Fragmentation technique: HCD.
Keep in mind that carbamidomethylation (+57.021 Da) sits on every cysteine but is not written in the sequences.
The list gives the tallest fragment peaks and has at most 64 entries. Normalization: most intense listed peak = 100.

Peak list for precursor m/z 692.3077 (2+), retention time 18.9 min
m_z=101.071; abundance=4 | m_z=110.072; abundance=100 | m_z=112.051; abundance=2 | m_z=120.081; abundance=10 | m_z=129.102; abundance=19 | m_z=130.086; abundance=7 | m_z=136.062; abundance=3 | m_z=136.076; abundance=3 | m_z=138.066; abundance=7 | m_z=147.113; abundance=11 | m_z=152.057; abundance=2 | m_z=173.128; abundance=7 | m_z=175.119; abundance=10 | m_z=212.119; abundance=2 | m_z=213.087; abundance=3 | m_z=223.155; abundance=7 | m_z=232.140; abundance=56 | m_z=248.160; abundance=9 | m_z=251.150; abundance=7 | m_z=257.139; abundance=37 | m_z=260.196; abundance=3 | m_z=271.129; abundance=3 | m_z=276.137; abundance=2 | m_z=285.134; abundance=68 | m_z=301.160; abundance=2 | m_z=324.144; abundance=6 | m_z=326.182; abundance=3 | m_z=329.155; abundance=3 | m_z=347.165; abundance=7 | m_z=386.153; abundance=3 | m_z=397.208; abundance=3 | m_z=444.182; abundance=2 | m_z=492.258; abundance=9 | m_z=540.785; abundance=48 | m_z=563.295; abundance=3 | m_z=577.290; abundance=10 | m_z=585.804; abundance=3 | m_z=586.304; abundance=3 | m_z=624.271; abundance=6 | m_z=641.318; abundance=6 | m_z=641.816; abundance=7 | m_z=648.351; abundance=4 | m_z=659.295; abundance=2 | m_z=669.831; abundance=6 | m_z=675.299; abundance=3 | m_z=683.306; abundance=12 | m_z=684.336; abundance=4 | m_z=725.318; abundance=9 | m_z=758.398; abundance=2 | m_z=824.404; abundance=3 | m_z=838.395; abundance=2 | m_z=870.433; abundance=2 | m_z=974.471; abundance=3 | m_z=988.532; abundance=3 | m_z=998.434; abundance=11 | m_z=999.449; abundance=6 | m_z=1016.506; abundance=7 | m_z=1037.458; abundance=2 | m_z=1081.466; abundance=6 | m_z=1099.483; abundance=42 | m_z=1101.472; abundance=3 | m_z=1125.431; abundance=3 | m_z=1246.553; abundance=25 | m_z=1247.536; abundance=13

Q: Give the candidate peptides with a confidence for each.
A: HFTCLTYNN[+0.9840]GR
P(correct): 99%
Next best: none close

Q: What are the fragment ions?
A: {"y(1)": 175.119, "y(2)": 232.140, "y(3)": 347.165, "y(5)": 624.271, "y(6)": 725.318, "y(7)": 838.395, "y(8)": 998.434, "y(9)": 1099.483, "y(10)": 1246.553, "b(2)": 285.134, "b(5)": 659.295, "b(8)": 1037.458, "y(3)-H2O": 329.155, "y(4)-NH3": 444.182, "y(9)-H2O": 1081.466, "a(2)": 257.139, "parent-H2O²⁺": 683.306, "H immonium": 110.072, "F immonium": 120.081, "Y immonium": 136.076}

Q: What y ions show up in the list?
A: y1, y2, y3, y5, y6, y7, y8, y9 and y10.

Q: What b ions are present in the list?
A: b2, b5 and b8.

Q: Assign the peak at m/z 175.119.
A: It is y(1) at m/z 175.119: the last residue (R), charge 1+.

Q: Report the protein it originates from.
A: DNA-directed RNA polymerase I subunit RPA49 (POLR1E, Q9GZS1), residues 313 to 323.